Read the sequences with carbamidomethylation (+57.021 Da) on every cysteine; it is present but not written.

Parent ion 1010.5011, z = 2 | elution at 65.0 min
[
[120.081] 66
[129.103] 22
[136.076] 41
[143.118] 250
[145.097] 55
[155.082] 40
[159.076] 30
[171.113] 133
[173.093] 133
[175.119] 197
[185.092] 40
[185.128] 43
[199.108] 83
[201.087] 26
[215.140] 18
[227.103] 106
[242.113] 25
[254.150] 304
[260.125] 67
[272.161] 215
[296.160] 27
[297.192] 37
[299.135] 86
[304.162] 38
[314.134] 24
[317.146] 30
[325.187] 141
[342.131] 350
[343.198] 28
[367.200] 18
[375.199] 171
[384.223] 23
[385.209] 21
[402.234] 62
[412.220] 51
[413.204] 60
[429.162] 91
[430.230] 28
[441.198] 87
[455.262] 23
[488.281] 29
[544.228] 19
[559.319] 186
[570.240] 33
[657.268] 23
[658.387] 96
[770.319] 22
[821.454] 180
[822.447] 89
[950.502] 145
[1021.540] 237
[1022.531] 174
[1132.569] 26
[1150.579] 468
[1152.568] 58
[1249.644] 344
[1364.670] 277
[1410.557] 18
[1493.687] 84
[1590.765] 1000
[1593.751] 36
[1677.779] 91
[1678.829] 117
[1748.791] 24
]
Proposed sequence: GITASPEDVEAEYVAIAER 0.99
Calculated mass: 2018.9797 Da
Precursor mass error: +3.9 ppm
Explained intensity: 85%
Cleavages seen: 16 of 18
Protein: Trigger factor (tig, A0AA87TGH7)
Precursor neutral mass: 2018.988 Da
Marked peaks:
mz,ion
136.076,imm Y
143.118,a2
145.097,internal TA-CO
155.082,internal TA-H2O
159.076,internal AS
171.113,b2
173.093,internal TA
175.119,y1
185.092,internal SP
185.128,internal AI
199.108,internal PE-CO
201.087,internal EA
215.140,internal IT
227.103,internal PE
242.113,internal TAS-H2O
254.150,b3-H2O
260.125,internal TAS
272.161,b3
304.162,y2
314.134,internal SPE
325.187,b4-H2O
342.131,internal PED
343.198,b4
375.199,y3
385.209,internal AIAE
402.234,a5
412.220,b5-H2O
429.162,internal SPED
430.230,b5
441.198,internal PEDV
488.281,y4
559.319,y5
570.240,internal PEDVE
658.387,y6
821.454,y7
950.502,y8
1021.540,y9
1132.569,y10-H2O
1150.579,y10
1249.644,y11
1364.670,y12
1590.765,y14
1677.779,y15

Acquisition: Recorded for this sample: material: cell pellet. Proteins were cut into peptides with trypsin. Instrument: Q Exactive.